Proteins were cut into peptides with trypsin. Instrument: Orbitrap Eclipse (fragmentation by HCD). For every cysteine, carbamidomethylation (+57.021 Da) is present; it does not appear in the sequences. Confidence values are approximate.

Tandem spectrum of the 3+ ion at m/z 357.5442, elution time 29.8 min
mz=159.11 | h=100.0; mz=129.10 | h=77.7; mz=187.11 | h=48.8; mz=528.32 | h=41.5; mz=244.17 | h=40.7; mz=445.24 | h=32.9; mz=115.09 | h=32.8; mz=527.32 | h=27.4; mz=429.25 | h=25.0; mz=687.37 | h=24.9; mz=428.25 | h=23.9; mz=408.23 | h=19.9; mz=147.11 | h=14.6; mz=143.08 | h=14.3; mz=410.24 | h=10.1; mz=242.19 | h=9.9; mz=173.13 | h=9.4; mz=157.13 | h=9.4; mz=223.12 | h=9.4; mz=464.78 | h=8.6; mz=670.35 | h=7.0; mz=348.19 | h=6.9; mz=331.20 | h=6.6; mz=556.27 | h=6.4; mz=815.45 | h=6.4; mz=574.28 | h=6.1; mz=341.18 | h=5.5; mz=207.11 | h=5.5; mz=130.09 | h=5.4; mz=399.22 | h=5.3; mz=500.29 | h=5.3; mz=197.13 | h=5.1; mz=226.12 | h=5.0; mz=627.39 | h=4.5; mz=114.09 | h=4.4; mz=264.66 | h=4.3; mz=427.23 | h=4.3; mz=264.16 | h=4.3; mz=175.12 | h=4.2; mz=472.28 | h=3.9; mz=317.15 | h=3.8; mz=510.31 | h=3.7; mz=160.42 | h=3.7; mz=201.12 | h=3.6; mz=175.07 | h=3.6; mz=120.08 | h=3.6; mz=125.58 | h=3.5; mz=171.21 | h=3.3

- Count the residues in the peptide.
  The peptide is 10 residues long.

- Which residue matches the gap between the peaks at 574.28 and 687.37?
  Gap 113.09: leucine or isoleucine (L/I), residue mass 113.08.

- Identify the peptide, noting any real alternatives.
  * AALKLEPSNK (0.99)

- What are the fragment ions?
  115.09 (a2) | 129.10 (y1-18) | 130.09 (y1-17) | 143.08 (b2) | 147.11 (y1) | 223.12 (y4(2+)) | 348.19 (y3) | 399.22 (y7-18(2+)) | 408.23 (y7(2+)) | 427.23 (y4-18) | 445.24 (y4) | 464.78 (y8(2+)) | 500.29 (y9(2+)) | 556.27 (y5-18) | 574.28 (y5) | 670.35 (y6-17) | 687.37 (y6) | 815.45 (y7)

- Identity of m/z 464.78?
  m/z 464.78 = y8(2+); the last 8 residues (LKLEPSNK), charge 2+.

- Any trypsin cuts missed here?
  1, after K4.

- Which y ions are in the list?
  y1, y3, y4, y5, y6, y7, y8 and y9.

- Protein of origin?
  peptidylprolyl isomerase (Fkbp8, G3H495), residues 324 to 333.